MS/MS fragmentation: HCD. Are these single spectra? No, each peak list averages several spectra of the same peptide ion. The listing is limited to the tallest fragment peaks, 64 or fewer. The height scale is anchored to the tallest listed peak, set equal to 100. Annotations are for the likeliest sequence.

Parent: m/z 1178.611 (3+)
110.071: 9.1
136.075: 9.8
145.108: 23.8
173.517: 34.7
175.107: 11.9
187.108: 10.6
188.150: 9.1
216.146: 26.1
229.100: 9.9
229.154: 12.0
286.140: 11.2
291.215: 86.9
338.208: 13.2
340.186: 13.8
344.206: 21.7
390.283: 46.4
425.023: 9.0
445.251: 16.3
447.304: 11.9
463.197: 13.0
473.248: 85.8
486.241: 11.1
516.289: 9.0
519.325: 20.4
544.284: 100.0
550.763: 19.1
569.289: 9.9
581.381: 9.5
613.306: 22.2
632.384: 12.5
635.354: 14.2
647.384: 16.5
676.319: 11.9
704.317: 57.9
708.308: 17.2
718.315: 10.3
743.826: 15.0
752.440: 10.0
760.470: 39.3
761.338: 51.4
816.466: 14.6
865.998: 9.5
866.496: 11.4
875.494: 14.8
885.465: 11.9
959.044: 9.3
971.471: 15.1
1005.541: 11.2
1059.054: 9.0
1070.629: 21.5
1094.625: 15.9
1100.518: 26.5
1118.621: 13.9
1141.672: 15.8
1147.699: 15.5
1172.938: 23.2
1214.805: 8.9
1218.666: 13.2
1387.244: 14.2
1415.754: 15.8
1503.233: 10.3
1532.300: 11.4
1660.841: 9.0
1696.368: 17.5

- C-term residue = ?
  Lysine, symbol K.

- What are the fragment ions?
  291.215 (y1 +K(itraq4)), 390.283 (y2 +V), 519.325 (y3 +E), 647.384 (y4 +Q), 760.470 (y5 +L), 875.494 (y6 +D), 1147.699 (y7 +K(itraq4)), 752.440 (y10^2+ +NLE), 816.466 (y11^2+ +Q), 865.998 (y12^2+ +V), 959.044 (y14^2+ +SV), 1094.625 (y17^2+ +SAL), 1387.244 (y22^2+), 1415.754 (y23^2+ +G), 216.146 (b1 +(itraq4)-A), 344.206 (b2 +Q), 473.248 (b3 +E), 544.284 (b4 +A), 704.317 (b5 +C(cam)), 761.338 (b6 +G), 971.471 (b8 +PL), 1100.518 (b9 +E), 188.150 (a1), 445.251 (a3), 516.289 (a4), 676.319 (a5), 1172.938 (prec-NH3^3+), 187.108 (internal-SV), 340.186 (internal-PLE), 145.108 (intact tag), 866.496 (y12^2+ iso1)

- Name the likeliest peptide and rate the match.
  (itraq4)-AQEAC(cam)GPLEMDSALSVVQNLEK(itraq4)DLQEVK(itraq4) [0.99]

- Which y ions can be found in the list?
  y1, y2, y3, y4, y5, y6, y7, y10, y11, y12, y14, y17, y22 and y23.

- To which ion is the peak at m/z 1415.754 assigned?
  mz=1415.754; ion=y23^2+; description=the last 23 residues (GPLEMDSALSVVQNLEKDLQEVK), charge 2+